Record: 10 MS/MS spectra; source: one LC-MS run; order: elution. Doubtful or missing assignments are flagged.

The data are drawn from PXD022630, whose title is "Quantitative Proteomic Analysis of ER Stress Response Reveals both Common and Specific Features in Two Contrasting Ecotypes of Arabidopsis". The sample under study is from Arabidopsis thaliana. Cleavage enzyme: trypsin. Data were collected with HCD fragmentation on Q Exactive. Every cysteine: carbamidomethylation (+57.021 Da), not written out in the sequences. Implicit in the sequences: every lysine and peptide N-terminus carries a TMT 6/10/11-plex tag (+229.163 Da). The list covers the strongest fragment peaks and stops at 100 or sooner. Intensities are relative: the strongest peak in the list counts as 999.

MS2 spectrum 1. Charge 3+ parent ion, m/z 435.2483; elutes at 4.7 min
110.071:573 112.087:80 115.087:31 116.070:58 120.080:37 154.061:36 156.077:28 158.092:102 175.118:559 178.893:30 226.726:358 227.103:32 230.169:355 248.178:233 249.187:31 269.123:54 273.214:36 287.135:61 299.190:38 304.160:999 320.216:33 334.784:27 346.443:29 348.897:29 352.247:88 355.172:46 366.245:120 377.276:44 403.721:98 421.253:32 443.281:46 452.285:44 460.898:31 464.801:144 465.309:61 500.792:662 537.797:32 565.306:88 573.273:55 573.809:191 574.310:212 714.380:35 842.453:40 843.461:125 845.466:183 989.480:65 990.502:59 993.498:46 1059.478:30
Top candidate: GSKPGDER (0.65); alternatively none of these (0.35)
Neutral mass: 1302.723 Da
Matched peaks:
y1	175.118
y2	304.160
y5²⁺	287.135
b3²⁺	366.245
b5²⁺	443.281
b6²⁺	500.792
b7²⁺	565.306
y1-NH3	158.092
immonium R-NH3	112.087
intact tag	230.169

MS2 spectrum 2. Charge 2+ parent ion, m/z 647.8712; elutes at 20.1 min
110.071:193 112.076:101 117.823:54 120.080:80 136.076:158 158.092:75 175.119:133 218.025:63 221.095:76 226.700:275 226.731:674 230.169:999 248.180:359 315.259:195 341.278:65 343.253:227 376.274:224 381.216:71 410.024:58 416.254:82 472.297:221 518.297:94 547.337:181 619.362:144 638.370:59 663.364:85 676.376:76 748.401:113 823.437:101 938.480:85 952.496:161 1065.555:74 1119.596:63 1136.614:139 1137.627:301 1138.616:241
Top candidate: IFGEDAGK (0.80); alternatively none of these (0.20)
Neutral mass: 1293.728 Da
Matched peaks:
y1	376.274
y4	619.362
y5	748.401
y7	952.496
b1	343.253
b3	547.337
b4	676.376
b2-H2O	472.297
a1	315.259
immonium F	120.080
intact tag	230.169

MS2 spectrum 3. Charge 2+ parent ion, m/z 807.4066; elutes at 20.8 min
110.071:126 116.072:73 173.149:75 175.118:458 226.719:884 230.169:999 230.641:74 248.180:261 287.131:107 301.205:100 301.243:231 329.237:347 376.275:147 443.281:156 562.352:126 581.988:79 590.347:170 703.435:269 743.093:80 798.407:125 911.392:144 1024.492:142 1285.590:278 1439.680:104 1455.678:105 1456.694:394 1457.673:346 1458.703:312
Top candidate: VNFITSCSTAER (0.90)
Modified residues: only the fixed ones | Error: -5.9 ppm | Share of listed intensity explained: 54% | Neutral mass: 1612.799 Da | Stretches of unproven order: T5-E11
Matched peaks:
y1	175.118
y8	911.392
y9	1024.492
y11	1285.590
b1	329.237
b2	443.281
b3	590.347
b4	703.435
b11	1439.680
y2-NH3	287.131
a1	301.243
a3	562.352
parent-H2O²⁺	798.407
intact tag	230.169

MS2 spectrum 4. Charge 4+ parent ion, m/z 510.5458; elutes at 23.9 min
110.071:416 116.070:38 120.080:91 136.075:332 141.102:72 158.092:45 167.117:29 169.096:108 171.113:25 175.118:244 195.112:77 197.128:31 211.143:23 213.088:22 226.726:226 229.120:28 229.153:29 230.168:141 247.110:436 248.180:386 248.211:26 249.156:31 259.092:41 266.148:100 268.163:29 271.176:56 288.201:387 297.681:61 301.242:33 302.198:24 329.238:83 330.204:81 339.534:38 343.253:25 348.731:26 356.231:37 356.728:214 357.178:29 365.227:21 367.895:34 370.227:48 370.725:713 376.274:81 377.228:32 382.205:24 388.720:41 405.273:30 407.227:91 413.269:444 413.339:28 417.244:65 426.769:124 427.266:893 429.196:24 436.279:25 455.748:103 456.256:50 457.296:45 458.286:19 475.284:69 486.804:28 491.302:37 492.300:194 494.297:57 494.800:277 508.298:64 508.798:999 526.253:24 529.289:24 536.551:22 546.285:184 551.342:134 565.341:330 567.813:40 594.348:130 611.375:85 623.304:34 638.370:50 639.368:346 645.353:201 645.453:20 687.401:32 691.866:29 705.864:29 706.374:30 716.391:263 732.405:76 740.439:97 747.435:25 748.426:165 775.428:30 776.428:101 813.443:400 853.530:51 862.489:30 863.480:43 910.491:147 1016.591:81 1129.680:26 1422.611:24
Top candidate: unassigned
Neutral mass: 2038.154 Da

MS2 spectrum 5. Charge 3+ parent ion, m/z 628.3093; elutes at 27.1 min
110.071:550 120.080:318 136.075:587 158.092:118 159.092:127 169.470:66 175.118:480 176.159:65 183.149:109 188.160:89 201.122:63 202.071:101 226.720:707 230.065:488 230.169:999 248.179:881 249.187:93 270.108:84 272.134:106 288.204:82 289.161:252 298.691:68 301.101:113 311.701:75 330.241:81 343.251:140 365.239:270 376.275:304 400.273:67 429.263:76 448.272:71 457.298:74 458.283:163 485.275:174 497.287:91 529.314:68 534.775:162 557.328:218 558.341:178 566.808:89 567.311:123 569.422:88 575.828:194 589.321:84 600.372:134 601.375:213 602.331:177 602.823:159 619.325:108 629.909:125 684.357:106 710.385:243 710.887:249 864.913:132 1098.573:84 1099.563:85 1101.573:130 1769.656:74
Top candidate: not identified
Neutral mass: 1881.906 Da

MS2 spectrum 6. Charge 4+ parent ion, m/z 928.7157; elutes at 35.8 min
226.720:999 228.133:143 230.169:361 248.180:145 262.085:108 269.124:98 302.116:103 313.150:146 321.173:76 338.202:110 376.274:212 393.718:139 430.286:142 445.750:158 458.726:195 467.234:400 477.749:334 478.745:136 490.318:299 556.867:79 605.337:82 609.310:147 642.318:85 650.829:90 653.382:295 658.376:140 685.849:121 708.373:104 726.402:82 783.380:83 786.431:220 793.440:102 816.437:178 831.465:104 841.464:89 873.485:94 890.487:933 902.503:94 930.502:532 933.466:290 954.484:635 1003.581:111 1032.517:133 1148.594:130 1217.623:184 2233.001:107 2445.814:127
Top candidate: unidentified
Neutral mass: 3710.834 Da

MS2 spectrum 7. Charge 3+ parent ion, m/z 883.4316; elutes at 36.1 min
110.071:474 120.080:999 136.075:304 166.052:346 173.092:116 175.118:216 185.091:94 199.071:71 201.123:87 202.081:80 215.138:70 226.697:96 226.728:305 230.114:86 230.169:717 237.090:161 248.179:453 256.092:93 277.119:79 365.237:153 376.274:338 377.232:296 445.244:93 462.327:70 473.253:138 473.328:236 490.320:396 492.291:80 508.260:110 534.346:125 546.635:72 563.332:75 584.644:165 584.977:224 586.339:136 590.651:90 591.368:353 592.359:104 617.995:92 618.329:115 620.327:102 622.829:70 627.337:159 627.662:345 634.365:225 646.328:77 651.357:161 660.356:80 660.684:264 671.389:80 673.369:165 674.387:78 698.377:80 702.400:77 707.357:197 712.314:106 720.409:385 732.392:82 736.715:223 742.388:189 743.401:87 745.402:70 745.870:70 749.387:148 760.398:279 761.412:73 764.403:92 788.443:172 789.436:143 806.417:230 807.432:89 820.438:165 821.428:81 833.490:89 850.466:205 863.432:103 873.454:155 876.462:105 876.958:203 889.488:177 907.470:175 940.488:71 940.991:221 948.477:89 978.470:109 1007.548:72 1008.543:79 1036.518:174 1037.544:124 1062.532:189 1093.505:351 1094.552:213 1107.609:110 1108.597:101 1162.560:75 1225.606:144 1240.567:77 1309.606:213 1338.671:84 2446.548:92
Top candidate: EFNSVGDDFNSLSSSIEGGTK (0.90)
Modified residues: only the fixed ones | Error: -10.9 ppm | Share of listed intensity explained: 28% | Neutral mass: 2647.273 Da | Stretches of unproven order: E1-N3, N10-L12, G19-T20
Matched peaks:
y1	376.274
y3	534.346
y4	591.368
y5	720.409
y6	833.490
y8	1007.548
y9	1094.552
b3	620.327
b4	707.357
b5	806.417
b6	863.432
b7	978.470
b8	1093.505
b9	1240.567
y5-H2O	702.400
immonium F	120.080
intact tag	230.169
b5+i	807.432
y8+i	1008.543
Probable second peptide in the scan: QDISSFEGSEIYNQADAAGFIR, charge 3, m/z 883.10; its peaks: y1 175.118, b2 473.253, y4 492.291, y5 563.332, b3 586.339, y6 634.365, b4 673.369, y7 749.387, b5 760.398, y8 820.438, b6 907.470, y9 948.477, b7 1036.518, y10 1062.532, y11 1225.606, b10 1309.606, y12 1338.671

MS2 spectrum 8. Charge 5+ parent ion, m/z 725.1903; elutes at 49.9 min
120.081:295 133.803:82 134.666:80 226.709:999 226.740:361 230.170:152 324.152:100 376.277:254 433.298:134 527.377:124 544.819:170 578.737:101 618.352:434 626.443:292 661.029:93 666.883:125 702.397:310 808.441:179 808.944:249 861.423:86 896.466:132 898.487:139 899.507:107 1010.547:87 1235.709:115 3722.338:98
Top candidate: no reliable match
Neutral mass: 3620.915 Da

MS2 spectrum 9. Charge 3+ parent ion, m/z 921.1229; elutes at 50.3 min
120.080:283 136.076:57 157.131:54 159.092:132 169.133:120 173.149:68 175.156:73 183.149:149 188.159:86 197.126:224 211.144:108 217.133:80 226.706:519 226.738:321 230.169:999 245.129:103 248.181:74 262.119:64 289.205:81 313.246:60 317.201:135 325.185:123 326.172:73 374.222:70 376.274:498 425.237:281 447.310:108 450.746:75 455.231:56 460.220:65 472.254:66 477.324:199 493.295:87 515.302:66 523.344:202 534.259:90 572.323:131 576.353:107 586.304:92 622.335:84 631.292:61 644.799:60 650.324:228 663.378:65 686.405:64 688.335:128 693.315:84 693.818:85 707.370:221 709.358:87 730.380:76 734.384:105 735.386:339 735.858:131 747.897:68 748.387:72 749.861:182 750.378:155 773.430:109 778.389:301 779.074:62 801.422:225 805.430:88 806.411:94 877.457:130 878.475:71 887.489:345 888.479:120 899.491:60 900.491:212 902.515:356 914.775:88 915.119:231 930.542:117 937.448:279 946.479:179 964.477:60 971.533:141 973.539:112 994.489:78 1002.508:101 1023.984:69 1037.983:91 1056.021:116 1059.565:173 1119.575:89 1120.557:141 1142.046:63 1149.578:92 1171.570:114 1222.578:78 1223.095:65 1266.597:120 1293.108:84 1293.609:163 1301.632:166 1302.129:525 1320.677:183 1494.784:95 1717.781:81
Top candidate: no confident match
Neutral mass: 2760.347 Da

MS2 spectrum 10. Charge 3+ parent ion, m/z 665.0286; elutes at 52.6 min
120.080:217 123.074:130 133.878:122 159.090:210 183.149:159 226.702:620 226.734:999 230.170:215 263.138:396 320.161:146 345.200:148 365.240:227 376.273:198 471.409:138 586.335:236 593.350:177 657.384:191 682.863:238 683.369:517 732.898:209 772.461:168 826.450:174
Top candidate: no reliable match
Neutral mass: 1992.064 Da